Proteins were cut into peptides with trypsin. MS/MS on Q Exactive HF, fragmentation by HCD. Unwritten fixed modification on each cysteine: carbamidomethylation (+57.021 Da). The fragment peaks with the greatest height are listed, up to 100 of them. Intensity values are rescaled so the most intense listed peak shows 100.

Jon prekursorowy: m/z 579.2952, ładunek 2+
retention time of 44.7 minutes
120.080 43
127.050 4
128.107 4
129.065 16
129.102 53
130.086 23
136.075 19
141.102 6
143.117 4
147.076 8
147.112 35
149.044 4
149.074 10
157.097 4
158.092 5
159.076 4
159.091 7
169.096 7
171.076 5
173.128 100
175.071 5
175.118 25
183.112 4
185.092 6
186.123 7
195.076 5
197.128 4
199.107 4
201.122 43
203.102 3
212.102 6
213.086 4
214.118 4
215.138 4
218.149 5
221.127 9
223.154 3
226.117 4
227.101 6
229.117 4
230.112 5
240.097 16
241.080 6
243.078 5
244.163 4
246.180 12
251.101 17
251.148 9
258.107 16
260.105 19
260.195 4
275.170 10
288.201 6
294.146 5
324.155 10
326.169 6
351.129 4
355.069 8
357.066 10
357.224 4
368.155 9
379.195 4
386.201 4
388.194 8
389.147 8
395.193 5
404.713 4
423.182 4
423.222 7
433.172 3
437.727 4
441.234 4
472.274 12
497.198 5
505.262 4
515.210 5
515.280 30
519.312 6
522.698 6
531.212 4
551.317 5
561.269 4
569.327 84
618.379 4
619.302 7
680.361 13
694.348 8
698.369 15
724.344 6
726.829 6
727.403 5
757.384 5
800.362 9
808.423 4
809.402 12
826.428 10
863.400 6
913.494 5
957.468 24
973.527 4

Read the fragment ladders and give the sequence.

The neutral mass of the precursor (m/z 579.2952, 2+) is 1156.576 Da.

y series read C-terminus first; origin at water plus a proton (19.018):
y1 147.112: +128.094 = K
y2 246.180: +99.068 = V
y4 472.274: +226.094 = a gap, perhaps E + P
y5 569.327: +97.053 = P
y6 698.369: +129.042 = E
y7 826.428: +128.059 = Q
y8 957.468: +131.040 = M
Whole peptide (MH+) minus the last y ion: 200.12 = a gap, perhaps L/I + S, or T + V

Putting the steps together: [200.12]MQEP[226.094]VK. This is not a full sequence.

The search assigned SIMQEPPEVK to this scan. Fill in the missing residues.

SI weighs 200.116, for the gap of 200.12.
PE weighs 226.095, for the gap of 226.094.
Calculated mass 1156.580 Da; observed 1156.576 Da.

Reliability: 99%
Fragment annotation:
147.112  y_1
246.180  y_2
472.274  y_4
569.327  y_5
698.369  y_6
826.428  y_7
957.468  y_8
201.122  b_2
129.102  y_1-H2O
130.086  y_1-NH3
551.317  y_5-H2O
680.361  y_6-H2O
808.423  y_7-H2O
809.402  y_7-NH3
404.713  y_7-H2O++
183.112  b_2-H2O
173.128  a_2
324.155  EPP internal
326.169  PEV internal
389.147  MQE internal
423.222  PPEV internal